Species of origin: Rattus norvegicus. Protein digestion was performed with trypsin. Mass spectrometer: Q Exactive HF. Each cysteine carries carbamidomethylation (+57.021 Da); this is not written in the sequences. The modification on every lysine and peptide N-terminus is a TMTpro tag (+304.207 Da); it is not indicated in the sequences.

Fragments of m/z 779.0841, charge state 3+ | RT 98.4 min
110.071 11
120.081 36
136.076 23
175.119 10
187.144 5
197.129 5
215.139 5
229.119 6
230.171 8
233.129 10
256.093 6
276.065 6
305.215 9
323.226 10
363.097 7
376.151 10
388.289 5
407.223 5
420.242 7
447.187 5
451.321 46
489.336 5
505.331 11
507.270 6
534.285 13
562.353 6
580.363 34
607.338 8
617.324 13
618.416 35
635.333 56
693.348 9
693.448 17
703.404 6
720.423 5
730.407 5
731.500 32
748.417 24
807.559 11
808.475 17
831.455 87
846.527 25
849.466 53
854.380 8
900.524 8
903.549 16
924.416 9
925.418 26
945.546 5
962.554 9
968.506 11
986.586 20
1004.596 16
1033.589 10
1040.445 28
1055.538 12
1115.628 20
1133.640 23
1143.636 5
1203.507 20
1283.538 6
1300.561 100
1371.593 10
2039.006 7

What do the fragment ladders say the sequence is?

Precursor m/z 779.0841 at 3+ works out to 2334.230 Da neutral mass.

y series, read from the C-terminus, beginning at water plus a proton (19.018):
y1 451.321: +432.303 = K(+304.21)
y2 580.363: +129.042 = E
y3 693.448: +113.085 = L/I
y4 808.475: +115.027 = D
y5 968.506: +160.031 = C(+57.02)
y6 1055.538: +87.032 = S
MH+ - last y ion: 1279.70 = a gap that this step does not resolve

Here is the b series, read from the N-terminus and starting from a proton (1.007):
b2 505.331: +504.324 = a gap (could be L/I + S, or T + V, after taking off the terminal +304.21, in either order)
b3 618.416: +113.085 = L/I
b4 731.500: +113.084 = L/I
b5 846.527: +115.027 = D
b6 903.549: +57.022 = G
b7 1004.596: +101.047 = T
b8 1133.640: +129.044 = E

Across the two ladders, b 1133.640 to the complement of y 1055.538: 147.07 = F

These steps get as far as [504.324]LLDGTEFSCDLEK, leaving the gaps open. L = Leu or Ile.

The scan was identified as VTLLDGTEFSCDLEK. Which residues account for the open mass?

- [+304.2071]-VT: calculated 504.323, observed 504.324
The peptide's calculated mass is 2334.227 Da.

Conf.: confident, 99%
Peaks accounted for: 120.081 immonium F | 305.215 tag ion | 363.097 internal-SCD | 451.321 y(1) | 505.331 b(2) | 562.353 y(2)-18 | 580.363 y(2) | 618.416 b(3) | 693.448 y(3) | 731.500 b(4) | 808.475 y(4) | 846.527 b(5) | 903.549 b(6) | 968.506 y(5) | 986.586 b(7)-18 | 1004.596 b(7) | 1055.538 y(6) | 1115.628 b(8)-18 | 1133.640 b(8)